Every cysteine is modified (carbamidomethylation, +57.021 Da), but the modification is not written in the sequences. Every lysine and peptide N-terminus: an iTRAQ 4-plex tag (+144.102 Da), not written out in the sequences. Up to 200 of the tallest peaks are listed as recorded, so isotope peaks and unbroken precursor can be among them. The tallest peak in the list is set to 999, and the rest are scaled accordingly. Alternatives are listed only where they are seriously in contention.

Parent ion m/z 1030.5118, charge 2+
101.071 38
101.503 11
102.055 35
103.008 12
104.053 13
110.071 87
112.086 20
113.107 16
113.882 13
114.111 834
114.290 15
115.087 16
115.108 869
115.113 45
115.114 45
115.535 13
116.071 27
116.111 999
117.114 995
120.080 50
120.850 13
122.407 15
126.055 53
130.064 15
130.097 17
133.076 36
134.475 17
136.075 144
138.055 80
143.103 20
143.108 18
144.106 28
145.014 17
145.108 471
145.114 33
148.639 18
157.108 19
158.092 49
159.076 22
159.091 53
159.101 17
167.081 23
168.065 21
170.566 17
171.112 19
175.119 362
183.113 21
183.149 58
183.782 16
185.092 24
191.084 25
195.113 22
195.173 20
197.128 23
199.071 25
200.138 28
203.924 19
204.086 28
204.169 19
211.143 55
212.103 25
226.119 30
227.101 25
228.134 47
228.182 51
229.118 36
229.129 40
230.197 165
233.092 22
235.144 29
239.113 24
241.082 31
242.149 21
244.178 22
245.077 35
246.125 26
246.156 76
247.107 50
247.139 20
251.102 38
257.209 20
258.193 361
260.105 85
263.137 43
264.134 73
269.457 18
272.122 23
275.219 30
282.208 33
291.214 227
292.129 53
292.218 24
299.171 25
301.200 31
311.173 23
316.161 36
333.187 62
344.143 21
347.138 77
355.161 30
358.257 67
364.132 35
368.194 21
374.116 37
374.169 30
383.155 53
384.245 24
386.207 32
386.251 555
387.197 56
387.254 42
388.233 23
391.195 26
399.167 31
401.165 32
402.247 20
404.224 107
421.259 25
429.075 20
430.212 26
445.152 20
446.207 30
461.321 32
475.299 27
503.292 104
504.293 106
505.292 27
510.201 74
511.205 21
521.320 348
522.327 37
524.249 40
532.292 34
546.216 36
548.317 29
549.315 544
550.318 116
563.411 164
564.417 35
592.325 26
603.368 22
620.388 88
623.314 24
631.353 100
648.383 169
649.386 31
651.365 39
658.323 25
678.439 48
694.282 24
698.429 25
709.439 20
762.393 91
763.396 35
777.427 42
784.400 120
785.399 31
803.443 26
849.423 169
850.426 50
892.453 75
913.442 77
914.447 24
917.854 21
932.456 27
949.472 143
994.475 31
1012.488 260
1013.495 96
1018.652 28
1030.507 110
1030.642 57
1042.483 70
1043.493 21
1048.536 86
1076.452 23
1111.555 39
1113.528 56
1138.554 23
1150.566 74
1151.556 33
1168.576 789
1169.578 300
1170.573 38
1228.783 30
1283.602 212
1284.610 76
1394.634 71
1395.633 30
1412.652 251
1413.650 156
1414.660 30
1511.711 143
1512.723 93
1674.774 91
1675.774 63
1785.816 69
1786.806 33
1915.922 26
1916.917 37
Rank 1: LQYVEDGVYSMQVASAR (0.99)
Chemical formula: C87[13C]3H142N23[15N]O29S | Theoretical neutral mass: 2059.0166 Da | Share of listed intensity explained: 77% | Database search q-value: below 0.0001 | Protein's organism: Mus musculus | Order not shown by the fragments: none
Interpreted peaks: immonium Q (101.071), immonium E (102.055), immonium M (104.053), immonium R-NH3 (112.086), reporter (114.111), reporter (115.108), reporter (115.113), reporter (115.114), reporter (116.111), reporter (117.114), immonium Y (136.075), whole tag (145.108), y1-H2O (157.108), y1-NH3 (158.092), int AS (159.076), int VA (171.112), y1 (175.119), int QV-CO (200.138), int QV (228.134), int VE (229.118), y2-NH3 (229.129), a1 (230.197), int YS-H2O (233.092), int YV-CO (235.144), int ED (245.077), y2 (246.156), int YS (251.102), b1 (258.193), int MQ (260.105), int YV (263.137), int QY-CO (264.134), int DGV (272.122), int QY (292.129), int QVA (299.171), y3-NH3 (316.161), y3 (333.187), int VED (344.143), int SMQ (347.138), a2 (358.257), b2 (386.251), y4-NH3 (387.197), b2 iso1 (387.254), int QYV (391.195), int VEDG (401.165), y4 (404.224), int MQVA (430.212), int SMQV (446.207), y5 (503.292), int YSMQ (510.201), int YSMQ iso1 (511.205), a3 (521.320), a3 iso1 (522.327), b3-NH3 (532.292), b3 (549.315), b3 iso1 (550.318), a4 (620.388), y6 (631.353), b4 (648.383), b4 iso1 (649.386), y7 (762.393), y7 iso1 (763.396), b5 (777.427), y8 (849.423), y8 iso1 (850.426), b6 (892.453), b7-NH3 (932.456), b7 (949.472), y9-H2O (994.475), y9 (1012.488), y9 iso1 (1013.495), precursor 2+ (1030.507), b8 (1048.536), y10 (1111.555), y11-H2O (1150.566), y11 (1168.576), y11 iso1 (1169.578), y11 iso2 (1170.573), y12 (1283.602), y12 iso1 (1284.610), y13-H2O (1394.634), y13-H2O iso1 (1395.633), y13 (1412.652), y13 iso1 (1413.650), y13 iso2 (1414.660), y14 (1511.711), y14 iso1 (1512.723), y15 (1674.774), y15 iso1 (1675.774), y16-NH3 (1785.816), y16-NH3 iso1 (1786.806)

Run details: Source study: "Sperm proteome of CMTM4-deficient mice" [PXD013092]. The sample was taken from Mus musculus. The sample was digested using trypsin. Instrument = Q Exactive.